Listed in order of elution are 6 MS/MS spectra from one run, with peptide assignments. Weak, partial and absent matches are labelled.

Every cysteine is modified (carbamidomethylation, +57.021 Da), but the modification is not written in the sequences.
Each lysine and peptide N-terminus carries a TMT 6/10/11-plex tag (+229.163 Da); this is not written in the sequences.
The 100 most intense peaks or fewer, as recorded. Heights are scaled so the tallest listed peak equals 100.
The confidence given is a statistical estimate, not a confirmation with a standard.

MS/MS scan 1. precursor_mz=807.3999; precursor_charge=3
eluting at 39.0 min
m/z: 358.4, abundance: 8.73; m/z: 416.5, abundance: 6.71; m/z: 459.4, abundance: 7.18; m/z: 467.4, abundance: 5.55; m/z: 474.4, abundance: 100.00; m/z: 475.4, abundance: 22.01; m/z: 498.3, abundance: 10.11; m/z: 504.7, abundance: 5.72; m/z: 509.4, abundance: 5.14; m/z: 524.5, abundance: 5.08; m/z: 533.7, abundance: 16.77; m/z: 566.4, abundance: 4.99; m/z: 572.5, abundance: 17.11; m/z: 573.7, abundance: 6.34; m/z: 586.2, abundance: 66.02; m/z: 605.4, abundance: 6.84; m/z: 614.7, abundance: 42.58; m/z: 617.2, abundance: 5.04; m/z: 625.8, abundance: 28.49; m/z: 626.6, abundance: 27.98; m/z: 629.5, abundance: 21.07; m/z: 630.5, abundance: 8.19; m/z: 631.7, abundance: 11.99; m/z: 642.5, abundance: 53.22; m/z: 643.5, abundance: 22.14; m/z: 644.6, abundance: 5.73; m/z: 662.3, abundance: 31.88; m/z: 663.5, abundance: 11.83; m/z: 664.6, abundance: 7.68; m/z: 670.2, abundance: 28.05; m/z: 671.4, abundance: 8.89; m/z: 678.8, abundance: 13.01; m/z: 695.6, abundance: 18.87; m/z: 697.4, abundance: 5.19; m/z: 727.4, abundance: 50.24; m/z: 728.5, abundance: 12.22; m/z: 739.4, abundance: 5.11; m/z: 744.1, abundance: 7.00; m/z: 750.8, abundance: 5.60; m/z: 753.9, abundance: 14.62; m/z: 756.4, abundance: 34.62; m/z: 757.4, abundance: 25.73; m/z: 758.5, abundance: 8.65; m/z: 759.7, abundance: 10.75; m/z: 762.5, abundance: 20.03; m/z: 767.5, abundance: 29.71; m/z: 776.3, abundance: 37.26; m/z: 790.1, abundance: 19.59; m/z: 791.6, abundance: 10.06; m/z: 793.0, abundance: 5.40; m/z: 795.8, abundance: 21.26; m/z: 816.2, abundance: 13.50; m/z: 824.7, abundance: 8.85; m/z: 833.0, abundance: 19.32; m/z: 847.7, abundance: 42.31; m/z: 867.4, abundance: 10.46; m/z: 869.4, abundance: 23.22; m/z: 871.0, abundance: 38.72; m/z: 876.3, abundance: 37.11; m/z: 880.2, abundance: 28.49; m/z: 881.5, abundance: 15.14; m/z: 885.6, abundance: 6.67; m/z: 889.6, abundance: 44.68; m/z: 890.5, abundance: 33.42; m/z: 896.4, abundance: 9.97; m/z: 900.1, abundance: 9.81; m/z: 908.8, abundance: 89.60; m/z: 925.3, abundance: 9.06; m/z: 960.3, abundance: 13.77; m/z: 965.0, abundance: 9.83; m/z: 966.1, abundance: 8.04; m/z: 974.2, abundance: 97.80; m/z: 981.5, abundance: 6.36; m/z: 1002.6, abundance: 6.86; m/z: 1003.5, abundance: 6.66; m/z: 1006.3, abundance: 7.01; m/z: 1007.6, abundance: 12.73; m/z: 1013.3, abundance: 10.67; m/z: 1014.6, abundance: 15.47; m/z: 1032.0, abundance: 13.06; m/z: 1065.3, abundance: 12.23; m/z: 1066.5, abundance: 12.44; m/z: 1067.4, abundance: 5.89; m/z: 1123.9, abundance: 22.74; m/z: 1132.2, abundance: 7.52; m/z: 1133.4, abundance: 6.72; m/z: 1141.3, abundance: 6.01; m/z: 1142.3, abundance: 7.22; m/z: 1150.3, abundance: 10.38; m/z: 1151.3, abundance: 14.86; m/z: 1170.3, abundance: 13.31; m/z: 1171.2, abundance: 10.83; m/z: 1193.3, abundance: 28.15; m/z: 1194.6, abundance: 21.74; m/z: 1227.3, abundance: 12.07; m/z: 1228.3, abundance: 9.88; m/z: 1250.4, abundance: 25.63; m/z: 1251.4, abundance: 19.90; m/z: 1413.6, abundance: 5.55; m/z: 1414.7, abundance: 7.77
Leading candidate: GASGPAGPP[Oxidation]GAQGPP[Oxidation]GLQGMP[Oxidation]GER - 0.65
Labelled peaks: 474.4 y4, 662.3 y6, 960.3 y9, 614.7 y12++, 847.7 y17++, 876.3 y18++, 1032.0 y22++, 670.2 b6, 727.4 b7, 1065.3 b11, 1250.4 b13, 625.8 b13++, 759.7 b16++, 816.2 b17++, 880.2 b18++, 908.8 b19++, 974.2 b20++, 871.0 b18-H2O++, 965.0 b20-H2O++, 790.1 y7 or y16-H2O++, 475.4 y4 M+1, 663.5 y6 M+1, 671.4 b6 M+1, 728.5 b7 M+1, 1251.4 b13 M+1

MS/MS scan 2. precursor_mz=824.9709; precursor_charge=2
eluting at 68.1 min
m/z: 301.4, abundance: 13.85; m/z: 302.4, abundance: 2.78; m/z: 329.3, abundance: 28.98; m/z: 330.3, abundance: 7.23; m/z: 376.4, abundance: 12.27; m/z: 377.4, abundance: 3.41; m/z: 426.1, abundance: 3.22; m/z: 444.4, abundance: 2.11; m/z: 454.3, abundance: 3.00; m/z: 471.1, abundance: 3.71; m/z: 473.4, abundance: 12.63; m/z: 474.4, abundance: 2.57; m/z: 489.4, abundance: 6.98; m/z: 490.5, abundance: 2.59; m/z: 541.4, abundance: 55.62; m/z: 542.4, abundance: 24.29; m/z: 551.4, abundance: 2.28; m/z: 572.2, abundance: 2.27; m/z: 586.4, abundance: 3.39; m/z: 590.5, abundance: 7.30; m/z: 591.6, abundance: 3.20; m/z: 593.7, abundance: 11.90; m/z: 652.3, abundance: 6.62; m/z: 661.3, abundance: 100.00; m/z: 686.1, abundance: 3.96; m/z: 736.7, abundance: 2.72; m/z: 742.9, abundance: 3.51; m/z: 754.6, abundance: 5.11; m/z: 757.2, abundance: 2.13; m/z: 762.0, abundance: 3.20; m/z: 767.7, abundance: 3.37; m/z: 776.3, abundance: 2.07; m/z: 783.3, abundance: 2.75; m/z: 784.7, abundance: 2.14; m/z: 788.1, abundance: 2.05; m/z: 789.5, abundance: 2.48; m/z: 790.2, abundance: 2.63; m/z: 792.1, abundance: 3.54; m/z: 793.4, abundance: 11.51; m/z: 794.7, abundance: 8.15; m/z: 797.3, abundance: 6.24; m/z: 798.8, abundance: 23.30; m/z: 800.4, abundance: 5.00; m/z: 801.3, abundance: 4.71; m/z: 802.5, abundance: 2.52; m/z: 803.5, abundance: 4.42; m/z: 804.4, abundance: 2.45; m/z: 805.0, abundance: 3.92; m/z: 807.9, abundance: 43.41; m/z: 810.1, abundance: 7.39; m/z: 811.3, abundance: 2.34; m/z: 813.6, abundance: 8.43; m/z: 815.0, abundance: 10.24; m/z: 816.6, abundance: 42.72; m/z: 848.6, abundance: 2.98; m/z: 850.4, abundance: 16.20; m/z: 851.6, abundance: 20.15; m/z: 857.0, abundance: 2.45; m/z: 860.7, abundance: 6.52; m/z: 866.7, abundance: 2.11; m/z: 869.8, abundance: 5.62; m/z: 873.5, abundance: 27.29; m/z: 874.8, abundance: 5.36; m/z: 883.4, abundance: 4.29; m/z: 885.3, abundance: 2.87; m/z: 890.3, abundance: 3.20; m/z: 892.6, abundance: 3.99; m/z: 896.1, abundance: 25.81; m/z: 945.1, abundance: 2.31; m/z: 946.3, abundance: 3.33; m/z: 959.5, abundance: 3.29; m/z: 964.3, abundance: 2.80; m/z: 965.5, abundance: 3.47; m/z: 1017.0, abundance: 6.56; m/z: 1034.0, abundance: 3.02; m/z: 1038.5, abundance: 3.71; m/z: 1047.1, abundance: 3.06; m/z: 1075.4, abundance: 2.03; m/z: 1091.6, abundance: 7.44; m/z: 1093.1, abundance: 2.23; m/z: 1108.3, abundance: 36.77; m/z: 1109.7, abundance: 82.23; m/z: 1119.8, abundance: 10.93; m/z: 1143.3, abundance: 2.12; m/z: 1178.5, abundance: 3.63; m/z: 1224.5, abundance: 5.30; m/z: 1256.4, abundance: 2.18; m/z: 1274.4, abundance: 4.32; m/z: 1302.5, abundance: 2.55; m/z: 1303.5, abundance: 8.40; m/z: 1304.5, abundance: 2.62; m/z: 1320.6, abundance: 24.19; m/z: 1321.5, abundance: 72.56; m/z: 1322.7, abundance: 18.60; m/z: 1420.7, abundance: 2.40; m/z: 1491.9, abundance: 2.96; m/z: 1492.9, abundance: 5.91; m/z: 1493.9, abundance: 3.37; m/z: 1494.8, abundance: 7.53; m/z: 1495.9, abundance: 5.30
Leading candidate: VPN[Deamidated]GSNPYTLK - 0.95
Mods: deamidation on N3
Elemental formula: C69[13C]8H123N15[15N]2O22
Calculated mass: 1647.9238 Da
Mass error: +2.1 ppm
Bond coverage: 6 of 10
Species: Homo sapiens
Labelled peaks: 376.4 y1, 850.4 y5, 1108.3 y8, 1320.6 y10, 661.3 y10++, 329.3 b1, 426.1 b2, 541.4 b3, 896.1 b7, 946.3 y6-H2O, 1303.5 y10-NH3, 301.4 a1, 377.4 y1 M+1, 542.4 b3 M+1, 1304.5 y10-NH3 M+1

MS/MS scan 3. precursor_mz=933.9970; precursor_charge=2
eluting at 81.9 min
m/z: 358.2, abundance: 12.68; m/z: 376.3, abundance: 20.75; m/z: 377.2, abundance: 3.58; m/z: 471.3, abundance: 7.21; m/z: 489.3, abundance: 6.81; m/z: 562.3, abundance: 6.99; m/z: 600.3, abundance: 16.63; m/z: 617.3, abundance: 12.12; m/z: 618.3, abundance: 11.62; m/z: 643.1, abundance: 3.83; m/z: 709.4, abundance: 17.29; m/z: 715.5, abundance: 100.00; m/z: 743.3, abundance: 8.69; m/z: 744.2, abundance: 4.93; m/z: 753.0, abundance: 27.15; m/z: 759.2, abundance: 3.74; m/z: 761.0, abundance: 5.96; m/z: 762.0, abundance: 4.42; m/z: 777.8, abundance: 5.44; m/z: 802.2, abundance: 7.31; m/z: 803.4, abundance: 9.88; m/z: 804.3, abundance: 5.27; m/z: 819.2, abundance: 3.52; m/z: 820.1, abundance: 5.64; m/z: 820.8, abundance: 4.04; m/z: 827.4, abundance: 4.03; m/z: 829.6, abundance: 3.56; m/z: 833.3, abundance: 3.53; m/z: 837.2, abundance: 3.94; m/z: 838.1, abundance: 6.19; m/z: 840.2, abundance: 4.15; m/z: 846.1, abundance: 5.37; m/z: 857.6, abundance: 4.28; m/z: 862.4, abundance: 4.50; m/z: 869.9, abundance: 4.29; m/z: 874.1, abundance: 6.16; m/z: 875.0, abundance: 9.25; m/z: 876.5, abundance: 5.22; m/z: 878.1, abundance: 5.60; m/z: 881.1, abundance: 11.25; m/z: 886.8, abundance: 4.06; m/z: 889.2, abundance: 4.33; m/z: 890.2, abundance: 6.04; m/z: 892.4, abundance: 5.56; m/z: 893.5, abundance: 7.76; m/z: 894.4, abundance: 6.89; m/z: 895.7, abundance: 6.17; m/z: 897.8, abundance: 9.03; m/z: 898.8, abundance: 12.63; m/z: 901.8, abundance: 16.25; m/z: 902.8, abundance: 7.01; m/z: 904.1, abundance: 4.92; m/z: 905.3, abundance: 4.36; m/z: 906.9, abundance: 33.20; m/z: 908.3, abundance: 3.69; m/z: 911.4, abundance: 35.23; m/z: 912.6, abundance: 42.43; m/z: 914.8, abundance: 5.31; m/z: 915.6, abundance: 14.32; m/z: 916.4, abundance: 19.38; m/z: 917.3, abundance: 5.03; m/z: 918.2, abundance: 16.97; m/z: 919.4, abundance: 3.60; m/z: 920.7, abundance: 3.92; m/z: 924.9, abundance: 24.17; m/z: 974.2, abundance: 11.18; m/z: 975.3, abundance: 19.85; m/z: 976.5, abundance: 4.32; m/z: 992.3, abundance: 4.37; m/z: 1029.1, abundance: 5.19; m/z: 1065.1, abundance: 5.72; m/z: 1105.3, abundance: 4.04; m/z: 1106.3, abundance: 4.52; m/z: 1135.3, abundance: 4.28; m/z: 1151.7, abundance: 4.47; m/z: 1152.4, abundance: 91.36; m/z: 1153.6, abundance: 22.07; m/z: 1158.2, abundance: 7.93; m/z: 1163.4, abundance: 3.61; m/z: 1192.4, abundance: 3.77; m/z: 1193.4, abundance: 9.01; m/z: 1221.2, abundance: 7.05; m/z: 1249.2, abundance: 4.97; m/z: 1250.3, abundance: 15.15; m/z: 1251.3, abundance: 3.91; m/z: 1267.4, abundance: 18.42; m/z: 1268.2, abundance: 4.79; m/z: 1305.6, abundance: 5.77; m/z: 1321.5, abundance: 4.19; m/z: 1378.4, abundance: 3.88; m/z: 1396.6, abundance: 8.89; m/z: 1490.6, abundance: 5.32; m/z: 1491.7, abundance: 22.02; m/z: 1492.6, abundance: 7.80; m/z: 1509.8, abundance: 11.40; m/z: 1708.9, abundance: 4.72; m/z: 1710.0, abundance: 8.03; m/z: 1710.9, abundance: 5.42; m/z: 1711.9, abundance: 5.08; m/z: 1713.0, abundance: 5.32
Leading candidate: QLEN[Deamidated]SLNEFGEK - 0.99
Mods: deamidation on N4
Elemental formula: C76[13C]8H133N17[15N]2O28
Calculated mass: 1865.9777 Da
Mass error: +1.0 ppm
Bond coverage: 8 of 11
Species: Homo sapiens
Labelled peaks: 376.3 y1, 562.3 y3, 709.4 y4, 1152.4 y8, 1267.4 y9, 1396.6 y10, 1509.8 y11, 358.2 b1, 471.3 b2, 600.3 b3, 715.5 b4, 915.6 b6, 1305.6 b9, 1491.7 b11, 924.9 prec-H2O++, 377.2 y1 M+1, 1153.6 y8 M+1, 1268.2 y9 M+1, 1492.6 b11 M+1

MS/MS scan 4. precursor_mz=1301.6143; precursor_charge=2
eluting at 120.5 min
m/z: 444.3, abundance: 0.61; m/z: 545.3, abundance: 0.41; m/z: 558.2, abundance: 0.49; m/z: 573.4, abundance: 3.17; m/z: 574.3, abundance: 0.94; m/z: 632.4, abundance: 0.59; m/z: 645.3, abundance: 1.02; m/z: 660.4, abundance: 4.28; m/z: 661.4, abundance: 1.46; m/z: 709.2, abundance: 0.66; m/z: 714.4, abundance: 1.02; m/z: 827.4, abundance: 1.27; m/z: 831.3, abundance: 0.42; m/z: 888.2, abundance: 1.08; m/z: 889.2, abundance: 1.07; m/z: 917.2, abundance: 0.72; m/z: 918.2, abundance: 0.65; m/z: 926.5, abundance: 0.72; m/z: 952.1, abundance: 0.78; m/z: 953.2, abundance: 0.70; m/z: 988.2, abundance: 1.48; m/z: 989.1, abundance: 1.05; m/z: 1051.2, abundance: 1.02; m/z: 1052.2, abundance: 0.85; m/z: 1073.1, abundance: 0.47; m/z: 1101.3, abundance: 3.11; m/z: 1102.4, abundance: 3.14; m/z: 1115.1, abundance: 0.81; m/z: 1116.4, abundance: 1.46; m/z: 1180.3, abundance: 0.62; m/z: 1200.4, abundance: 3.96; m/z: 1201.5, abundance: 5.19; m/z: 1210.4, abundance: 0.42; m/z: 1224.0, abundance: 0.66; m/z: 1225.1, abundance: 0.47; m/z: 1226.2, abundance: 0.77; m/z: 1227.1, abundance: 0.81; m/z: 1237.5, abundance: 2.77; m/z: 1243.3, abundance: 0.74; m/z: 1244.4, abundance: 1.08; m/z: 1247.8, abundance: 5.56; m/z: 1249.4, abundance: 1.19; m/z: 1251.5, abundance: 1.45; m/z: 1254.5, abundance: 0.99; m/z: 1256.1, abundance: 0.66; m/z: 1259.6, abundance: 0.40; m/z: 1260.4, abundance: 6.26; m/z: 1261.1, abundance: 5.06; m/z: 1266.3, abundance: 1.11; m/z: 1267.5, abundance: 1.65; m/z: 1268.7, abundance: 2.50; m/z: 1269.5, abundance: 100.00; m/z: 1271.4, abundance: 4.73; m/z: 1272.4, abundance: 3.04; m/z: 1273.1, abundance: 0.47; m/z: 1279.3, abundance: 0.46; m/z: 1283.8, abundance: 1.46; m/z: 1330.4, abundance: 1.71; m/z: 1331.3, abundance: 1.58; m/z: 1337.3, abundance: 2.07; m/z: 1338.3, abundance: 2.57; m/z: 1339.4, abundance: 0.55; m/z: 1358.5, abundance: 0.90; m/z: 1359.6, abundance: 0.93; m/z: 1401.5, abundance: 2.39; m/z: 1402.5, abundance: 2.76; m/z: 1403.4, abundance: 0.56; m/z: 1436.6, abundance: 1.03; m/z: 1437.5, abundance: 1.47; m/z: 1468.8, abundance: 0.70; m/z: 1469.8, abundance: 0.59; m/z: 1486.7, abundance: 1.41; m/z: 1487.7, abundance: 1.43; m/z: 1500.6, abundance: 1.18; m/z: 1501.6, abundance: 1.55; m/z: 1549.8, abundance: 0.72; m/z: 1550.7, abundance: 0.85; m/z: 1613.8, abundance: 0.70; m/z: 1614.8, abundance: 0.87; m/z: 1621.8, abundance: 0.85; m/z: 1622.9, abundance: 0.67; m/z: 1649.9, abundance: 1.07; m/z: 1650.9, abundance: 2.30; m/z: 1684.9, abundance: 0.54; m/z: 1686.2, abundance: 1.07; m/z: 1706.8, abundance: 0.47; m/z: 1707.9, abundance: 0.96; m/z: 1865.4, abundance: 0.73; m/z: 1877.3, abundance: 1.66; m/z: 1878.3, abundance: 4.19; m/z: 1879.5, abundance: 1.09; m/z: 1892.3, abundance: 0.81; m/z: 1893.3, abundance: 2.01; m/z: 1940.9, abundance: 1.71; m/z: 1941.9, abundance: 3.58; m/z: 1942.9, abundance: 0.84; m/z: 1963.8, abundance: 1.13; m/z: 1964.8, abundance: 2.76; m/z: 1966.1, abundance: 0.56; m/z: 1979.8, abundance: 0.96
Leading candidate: LTESPCALVASQYGWSGN[Deamidated]M[Oxidation]ER - 0.70 or LTESPCALVASQYGWSGNM[Oxidation]ER via the M+1 peak - 0.10
Deamidation and a 13C precursor both add about 1 Da.
Labelled peaks for the leading candidate: 1402.5 y12, 573.4 b3, 660.4 b4, 1101.3 b8, 1200.4 b9, 1271.4 b10, 574.3 b3 M+1, 661.4 b4 M+1, 1272.4 b10 M+1, 1403.4 y12 M+1

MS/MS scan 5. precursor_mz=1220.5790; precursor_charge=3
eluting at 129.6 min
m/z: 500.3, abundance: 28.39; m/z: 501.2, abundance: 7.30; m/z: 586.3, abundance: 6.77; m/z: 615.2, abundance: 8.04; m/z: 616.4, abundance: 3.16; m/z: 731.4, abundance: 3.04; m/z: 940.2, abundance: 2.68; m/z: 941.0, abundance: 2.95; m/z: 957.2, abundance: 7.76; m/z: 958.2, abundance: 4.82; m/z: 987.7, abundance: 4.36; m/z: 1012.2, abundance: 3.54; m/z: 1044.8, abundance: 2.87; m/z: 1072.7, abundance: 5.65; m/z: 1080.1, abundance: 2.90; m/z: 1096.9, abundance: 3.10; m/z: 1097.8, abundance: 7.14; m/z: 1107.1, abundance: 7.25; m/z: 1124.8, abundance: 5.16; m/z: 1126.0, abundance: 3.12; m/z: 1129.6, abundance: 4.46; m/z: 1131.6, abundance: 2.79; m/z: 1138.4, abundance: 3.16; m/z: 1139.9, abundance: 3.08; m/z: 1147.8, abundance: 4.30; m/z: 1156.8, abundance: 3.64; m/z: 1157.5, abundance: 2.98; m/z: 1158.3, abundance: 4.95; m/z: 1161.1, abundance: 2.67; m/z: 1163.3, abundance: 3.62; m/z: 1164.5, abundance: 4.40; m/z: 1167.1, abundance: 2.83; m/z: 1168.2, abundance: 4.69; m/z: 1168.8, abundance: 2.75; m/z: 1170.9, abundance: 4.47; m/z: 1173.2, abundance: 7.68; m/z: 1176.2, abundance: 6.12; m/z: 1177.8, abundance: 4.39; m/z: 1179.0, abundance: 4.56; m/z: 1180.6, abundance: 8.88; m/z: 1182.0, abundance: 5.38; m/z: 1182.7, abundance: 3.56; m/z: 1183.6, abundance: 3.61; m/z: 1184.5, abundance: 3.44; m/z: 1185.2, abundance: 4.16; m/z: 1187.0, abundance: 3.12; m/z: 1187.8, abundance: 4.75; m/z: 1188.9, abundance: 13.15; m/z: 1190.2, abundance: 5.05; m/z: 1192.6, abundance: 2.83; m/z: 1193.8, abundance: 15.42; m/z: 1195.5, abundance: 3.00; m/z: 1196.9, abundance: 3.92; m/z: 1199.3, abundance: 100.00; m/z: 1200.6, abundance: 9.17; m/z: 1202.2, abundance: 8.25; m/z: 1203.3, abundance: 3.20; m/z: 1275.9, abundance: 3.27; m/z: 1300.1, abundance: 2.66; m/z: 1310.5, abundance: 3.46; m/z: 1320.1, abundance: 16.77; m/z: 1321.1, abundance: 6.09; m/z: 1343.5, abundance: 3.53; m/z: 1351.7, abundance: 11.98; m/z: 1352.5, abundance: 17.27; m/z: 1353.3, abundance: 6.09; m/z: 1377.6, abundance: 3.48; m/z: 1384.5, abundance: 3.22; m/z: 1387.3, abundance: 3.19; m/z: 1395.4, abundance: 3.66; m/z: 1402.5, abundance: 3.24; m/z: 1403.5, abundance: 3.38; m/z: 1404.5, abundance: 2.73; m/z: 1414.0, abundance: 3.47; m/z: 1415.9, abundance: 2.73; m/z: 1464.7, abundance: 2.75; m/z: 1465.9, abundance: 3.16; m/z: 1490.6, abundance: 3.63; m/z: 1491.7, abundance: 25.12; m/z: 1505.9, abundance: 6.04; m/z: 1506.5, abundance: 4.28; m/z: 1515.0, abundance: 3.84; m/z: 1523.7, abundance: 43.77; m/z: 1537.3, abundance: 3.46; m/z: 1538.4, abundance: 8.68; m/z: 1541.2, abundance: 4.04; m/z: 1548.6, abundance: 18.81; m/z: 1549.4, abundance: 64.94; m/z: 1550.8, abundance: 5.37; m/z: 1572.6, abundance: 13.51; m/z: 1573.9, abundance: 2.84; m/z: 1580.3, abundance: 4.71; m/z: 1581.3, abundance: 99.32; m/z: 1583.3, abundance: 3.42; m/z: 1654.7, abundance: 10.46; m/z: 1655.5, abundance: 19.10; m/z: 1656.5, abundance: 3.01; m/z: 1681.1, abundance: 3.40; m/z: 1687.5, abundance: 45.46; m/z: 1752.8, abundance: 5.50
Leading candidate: AVGEPM[Oxidation]RPLAEECCQLGLGLCDQVDDPDLR via the M+1 peak - 0.70 or AVGEP[Oxidation]MRPLAEECCQLGLGLCDQVDDPDLR via the M+1 peak - 0.10 or AVGEPMRP[Oxidation]LAEECCQLGLGLCDQVDDPDLR via the M+1 peak - 0.10
The site of the modification is ambiguous.
Species: Homo sapiens
Labelled peaks for the leading candidate: 500.3 y4, 615.2 y5, 957.2 y8, 1402.5 y12, 1572.6 y14, 1537.3 y26++, 586.3 b4, 1351.7 b22++, 1580.3 b26++, 1384.5 y12-H2O, 501.2 y4 M+1, 616.4 y5 M+1, 958.2 y8 M+1, 1403.5 y12 M+1

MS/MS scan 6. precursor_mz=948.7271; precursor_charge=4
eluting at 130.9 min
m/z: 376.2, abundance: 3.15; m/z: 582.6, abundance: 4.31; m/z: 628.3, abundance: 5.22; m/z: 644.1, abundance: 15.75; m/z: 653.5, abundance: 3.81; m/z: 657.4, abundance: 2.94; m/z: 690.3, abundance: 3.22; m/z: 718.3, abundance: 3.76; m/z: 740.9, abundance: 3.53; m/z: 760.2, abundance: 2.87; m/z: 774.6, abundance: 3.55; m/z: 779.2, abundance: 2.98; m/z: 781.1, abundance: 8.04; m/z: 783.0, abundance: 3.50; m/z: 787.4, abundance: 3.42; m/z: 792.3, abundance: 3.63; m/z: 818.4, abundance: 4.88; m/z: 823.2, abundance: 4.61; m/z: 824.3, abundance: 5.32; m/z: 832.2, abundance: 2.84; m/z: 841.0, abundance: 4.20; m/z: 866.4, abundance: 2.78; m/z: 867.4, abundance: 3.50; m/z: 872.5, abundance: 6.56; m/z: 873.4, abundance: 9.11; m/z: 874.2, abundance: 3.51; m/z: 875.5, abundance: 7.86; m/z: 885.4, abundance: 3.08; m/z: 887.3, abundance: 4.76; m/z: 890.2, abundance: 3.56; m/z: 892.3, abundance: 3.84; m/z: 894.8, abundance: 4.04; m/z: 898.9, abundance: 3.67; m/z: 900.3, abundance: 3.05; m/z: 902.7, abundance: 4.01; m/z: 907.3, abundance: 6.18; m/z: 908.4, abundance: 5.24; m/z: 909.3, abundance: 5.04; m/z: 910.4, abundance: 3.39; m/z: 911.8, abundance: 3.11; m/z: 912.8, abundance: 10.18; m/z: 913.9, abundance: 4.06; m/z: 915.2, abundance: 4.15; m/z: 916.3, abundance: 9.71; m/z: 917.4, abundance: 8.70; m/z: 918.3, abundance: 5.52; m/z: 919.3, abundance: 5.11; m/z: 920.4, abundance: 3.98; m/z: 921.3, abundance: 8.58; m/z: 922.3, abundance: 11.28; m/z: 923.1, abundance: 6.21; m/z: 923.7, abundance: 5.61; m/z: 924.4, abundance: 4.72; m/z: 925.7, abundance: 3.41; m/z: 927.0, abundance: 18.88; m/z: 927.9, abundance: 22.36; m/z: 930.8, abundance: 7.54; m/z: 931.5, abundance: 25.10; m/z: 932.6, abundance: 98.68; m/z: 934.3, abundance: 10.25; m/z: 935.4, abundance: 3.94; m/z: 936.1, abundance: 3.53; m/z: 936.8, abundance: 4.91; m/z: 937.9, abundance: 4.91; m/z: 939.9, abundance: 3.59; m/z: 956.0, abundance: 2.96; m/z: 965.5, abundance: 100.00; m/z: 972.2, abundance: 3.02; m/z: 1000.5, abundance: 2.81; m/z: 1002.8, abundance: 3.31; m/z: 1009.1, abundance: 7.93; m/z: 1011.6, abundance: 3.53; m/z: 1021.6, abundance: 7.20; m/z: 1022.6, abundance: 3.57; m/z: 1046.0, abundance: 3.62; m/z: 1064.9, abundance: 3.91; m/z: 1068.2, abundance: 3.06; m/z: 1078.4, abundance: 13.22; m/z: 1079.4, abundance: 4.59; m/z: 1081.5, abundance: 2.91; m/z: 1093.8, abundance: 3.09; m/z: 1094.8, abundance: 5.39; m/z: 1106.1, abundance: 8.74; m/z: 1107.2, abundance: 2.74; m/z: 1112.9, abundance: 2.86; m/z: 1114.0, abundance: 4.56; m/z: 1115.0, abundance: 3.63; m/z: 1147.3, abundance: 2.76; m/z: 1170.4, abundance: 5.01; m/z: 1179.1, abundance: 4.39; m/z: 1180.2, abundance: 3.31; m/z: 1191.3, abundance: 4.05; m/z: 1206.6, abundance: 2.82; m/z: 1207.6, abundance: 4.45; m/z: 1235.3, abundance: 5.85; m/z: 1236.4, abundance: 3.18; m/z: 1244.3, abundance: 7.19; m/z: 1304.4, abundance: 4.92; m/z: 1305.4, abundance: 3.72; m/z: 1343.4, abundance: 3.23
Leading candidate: NVGNNSFNDIMEANLPSPSPKPTPSSDM[Oxidation]TVR via the M+1 peak - 0.60 or NVGNNSFNDIMEANLPSPSPKPTP[Oxidation]SSDMTVR via the M+1 peak - 0.20 or NVGNNSFNDIMEANLPSPSPKP[Oxidation]TPSSDMTVR via the M+1 peak - 0.05
The site of the modification is ambiguous.
Species: Homo sapiens
Labelled peaks for the leading candidate: 781.1 y12++, 873.4 y14++, 916.3 y15++, 1078.4 y18++, 644.1 y16+++ or b10-H2O++

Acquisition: The sample was obtained from Homo sapiens. The digestion used trypsin. Instrument used: Orbitrap Fusion. Fragmentation used: CID. Expect fragment mass errors of up to 0.5 m/z.